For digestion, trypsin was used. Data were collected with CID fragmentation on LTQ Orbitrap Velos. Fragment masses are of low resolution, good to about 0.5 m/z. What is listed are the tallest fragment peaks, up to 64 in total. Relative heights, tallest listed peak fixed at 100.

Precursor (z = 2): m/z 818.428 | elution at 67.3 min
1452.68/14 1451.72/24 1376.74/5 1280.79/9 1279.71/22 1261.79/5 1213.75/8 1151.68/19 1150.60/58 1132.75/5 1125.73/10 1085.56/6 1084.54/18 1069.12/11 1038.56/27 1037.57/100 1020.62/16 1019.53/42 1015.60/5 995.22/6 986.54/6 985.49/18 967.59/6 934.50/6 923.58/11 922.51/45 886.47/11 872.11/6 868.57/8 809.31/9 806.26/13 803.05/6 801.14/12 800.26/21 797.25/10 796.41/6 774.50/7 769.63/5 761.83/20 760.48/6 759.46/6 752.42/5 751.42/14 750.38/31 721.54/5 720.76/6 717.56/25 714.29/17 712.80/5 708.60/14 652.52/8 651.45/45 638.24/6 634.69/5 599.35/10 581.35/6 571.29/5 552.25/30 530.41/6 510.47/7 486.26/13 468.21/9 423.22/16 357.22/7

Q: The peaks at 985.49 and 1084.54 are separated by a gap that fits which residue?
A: The spacing of 99.05 matches valine (V), whose residue mass is 99.07.

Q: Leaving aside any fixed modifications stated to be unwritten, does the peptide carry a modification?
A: No.

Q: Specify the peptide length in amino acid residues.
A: It contains 15 residues.

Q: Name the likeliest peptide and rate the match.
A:
  IAGDELDTAVVEYLK: very high, 99%

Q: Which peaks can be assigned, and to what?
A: y9 = 1037.57, y10 = 1150.60, y5 = 651.45, y8 = 922.51, y9-H2O = 1019.53, y6 = 750.38, y4 = 552.25, y9 isotope = 1038.56, y13-H2O(2+) = 717.56, y13 = 1451.72, y11 = 1279.71, y14(2+) = 761.83, y10 isotope = 1151.68, b10 = 985.49, b11 = 1084.54, b7 = 714.29, y9-H2O isotope = 1020.62, y3 = 423.22, y6 isotope = 751.42, y13 isotope = 1452.68, b5 = 486.26, b9 = 886.47, y8 isotope = 923.58, b6 = 599.35, y11 isotope = 1280.79, b5-H2O = 468.21, p-H2O(2+) = 809.31, y5 isotope = 652.52, b4 = 357.22, b10 isotope = 986.54, b11 isotope = 1085.56, b6-H2O = 581.35, b10-H2O = 967.59, y10-H2O = 1132.75, a6 = 571.29, y11-H2O = 1261.79